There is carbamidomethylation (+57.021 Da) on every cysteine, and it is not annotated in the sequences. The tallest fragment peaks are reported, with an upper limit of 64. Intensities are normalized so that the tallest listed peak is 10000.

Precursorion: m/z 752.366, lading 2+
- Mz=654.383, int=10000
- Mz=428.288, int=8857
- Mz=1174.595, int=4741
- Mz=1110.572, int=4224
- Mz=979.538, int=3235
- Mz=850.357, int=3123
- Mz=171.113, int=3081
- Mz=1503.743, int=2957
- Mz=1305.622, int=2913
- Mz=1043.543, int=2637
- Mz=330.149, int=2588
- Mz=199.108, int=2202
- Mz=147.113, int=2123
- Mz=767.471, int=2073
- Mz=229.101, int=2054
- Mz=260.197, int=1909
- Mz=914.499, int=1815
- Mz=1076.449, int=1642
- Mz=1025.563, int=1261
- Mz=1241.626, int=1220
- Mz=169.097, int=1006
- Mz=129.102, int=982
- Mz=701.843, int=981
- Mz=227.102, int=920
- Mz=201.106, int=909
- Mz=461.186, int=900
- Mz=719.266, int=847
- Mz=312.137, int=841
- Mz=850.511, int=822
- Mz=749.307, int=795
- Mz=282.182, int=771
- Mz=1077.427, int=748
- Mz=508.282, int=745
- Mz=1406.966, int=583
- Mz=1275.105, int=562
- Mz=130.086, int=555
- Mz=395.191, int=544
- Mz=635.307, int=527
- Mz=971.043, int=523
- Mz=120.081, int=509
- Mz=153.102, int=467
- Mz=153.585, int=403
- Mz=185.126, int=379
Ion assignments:
| m/z | ion |
|---|---|
| 147.113 | y1 |
| 260.197 | y2 |
| 428.288 | y4 |
| 654.383 | y6 |
| 767.471 | y7 |
| 914.499 | y8 |
| 1043.543 | y9 |
| 1174.595 | y10 |
| 1305.622 | y11 |
| 701.843 | y12²⁺ |
| 199.108 | b2 |
| 330.149 | b3 |
| 461.186 | b4 |
| 850.357 | b7 |
| 1076.449 | b9 |
| 129.102 | y1-H2O |
| 130.086 | y1-NH3 |
| 1241.626 | y11-CH4SO |
| 312.137 | b3-H2O |
| 719.266 | b6-H2O |
| 171.113 | a2 |
| 169.097 | int. PA |
| 201.106 | int. PM-CO |
| 227.102 | int. PE |
| 229.101 | int. PM |
| 282.182 | int. PAI |
| 395.191 | int. PEPA |
| 749.307 | int. PMMEM[+15.9949]L |
First choice: TPMMEM[+15.9949]LPEPAIK, 99%
Modifications: oxidation on M6
Molecular formula: C65H110N14O20S3
Monoisotopic mass: 1502.7183 Da
Bond coverage: 10 of 12
Species: Trichoplusia ni
Measured neutral mass: 1502.717 Da

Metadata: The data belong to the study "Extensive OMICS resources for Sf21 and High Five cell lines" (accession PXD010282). Species in the dataset: Spodoptera frugiperda and Trichoplusia ni. Recorded for this sample: strain: High Five; material: cells; extract: tryptic peptides, high pH reversed-phase prefractionated; method: MaxQuant Andromeda peak list, HCD FTMS. Proteins were cut into peptides with trypsin. These are deconvoluted peaks, so an ion of higher charge, the precursor included, can appear at its 1+ m/z.